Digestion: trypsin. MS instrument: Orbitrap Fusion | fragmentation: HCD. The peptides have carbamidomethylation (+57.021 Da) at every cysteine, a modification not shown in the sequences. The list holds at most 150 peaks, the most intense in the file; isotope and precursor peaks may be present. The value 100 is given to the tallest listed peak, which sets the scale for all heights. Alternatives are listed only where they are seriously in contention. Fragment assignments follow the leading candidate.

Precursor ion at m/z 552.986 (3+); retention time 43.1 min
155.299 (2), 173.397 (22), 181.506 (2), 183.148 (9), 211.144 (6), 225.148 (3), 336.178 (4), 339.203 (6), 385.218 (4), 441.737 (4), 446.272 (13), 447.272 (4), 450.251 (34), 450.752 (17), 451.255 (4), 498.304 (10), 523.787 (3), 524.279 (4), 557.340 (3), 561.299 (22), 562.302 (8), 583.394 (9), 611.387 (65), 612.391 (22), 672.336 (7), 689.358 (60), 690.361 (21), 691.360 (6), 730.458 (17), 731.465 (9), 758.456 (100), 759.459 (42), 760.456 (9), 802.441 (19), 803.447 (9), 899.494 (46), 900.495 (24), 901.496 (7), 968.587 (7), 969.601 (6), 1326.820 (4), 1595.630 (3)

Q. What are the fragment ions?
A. [(446.272, "y4"), (561.299, "y5 +D"), (689.358, "y6 +Q"), (802.441, "y7 +L"), (899.494, "y8 +P"), (450.251, "y8++"), (523.787, "y9++ +F"), (385.218, "b3 +RVE"), (498.304, "b4 +L"), (611.387, "b5 +L"), (758.456, "b6 +F"), (968.587, "b8 +PL"), (672.336, "y6-NH3"), (336.178, "y6-H2O++"), (441.737, "y8-NH3++"), (583.394, "a5"), (730.458, "a6"), (183.148, "internal PL-CO"), (211.144, "internal PL"), (339.203, "internal PLQ"), (447.272, "y4 M+1"), (450.752, "y8++ M+1"), (451.255, "y8++ M+2"), (562.302, "y5 M+1"), (612.391, "b5 M+1"), (690.361, "y6 M+1"), (691.360, "y6 M+2"), (731.465, "a6 M+1"), (759.459, "b6 M+1"), (760.456, "b6 M+2"), (803.447, "y7 M+1"), (900.495, "y8 M+1"), (901.496, "y8 M+2")]

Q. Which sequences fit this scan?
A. RVELLFPLQDSALR
Chance of being right: 99%

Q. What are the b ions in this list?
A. b3, b4, b5, b6 and b8.